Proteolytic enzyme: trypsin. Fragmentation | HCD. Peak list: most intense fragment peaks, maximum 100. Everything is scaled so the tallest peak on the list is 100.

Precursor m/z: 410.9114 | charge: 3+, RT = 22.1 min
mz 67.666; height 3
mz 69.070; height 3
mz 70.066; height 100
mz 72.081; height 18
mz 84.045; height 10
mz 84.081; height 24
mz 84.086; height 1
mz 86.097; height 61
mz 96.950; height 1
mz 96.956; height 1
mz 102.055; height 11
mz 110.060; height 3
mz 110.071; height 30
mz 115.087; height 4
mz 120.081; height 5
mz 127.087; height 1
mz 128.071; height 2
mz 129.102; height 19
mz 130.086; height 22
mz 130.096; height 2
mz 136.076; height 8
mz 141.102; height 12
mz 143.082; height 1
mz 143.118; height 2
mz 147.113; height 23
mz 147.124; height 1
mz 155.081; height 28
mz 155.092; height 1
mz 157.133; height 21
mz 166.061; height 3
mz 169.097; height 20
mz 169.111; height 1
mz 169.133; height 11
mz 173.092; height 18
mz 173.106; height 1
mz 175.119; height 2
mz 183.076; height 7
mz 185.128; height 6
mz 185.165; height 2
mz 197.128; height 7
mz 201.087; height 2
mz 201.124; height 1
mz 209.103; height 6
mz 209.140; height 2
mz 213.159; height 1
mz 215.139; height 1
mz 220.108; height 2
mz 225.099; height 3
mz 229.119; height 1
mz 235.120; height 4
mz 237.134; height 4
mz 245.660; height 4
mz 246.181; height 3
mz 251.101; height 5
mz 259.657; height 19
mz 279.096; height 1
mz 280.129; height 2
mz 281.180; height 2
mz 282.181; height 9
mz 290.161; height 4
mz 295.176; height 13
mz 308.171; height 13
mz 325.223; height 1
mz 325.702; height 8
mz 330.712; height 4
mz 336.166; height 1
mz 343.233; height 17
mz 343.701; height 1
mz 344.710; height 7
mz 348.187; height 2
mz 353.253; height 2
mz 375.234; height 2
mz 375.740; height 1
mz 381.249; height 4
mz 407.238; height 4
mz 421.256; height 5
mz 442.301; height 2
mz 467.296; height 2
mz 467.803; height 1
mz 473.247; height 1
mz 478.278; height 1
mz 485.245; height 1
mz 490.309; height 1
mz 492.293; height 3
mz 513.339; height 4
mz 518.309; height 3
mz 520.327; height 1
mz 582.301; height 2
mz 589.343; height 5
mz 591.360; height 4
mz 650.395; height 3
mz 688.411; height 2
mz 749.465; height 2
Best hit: EAPAIVHAVPVK [0.99]
Mods: none
Molecular formula: C57H95N15O15
Intensity explained: 75%
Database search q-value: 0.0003
Neutral mass: 1229.712 Da
Stretches of unproven order: E1-A2, A4-I5
Interpreted peaks: {"Imm-P": 70.07, "Imm-V": 72.08, "Imm-E-H2O": 84.05, "Imm-K-NH3": 84.08, "Imm-L/I": 86.10, "a1": 102.06, "Imm-H": 110.07, "y1-H2O": 129.10, "y1-NH3": 130.09, "int. AP-CO": 141.10, "y1": 147.11, "int. AI-CO": 157.13, "int. AP": 169.10, "int. VP-CO": 169.13, "a2": 173.09, "b2-H2O": 183.08, "int. AI": 185.13, "int. IV-CO": 185.17, "int. VP": 197.13, "b2": 201.09, "int. HA": 209.10, "int. VH-CO": 209.14, "int. IV": 213.16, "int. VH": 237.13, "y2": 246.18, "b3-H2O": 280.13, "int. PAI": 282.18, "int. VHA": 308.17, "y3-H2O": 325.22, "y6 2+": 325.70, "y3": 343.23, "y7 2+": 375.23, "int. PAIV": 381.25, "int. VHAV": 407.24, "int. AIVH": 421.26, "y4": 442.30, "y9 2+": 467.30, "y5": 513.34, "int. PAIVH": 518.31, "int. PAIVHA": 589.34, "y6": 650.40, "y7": 749.47}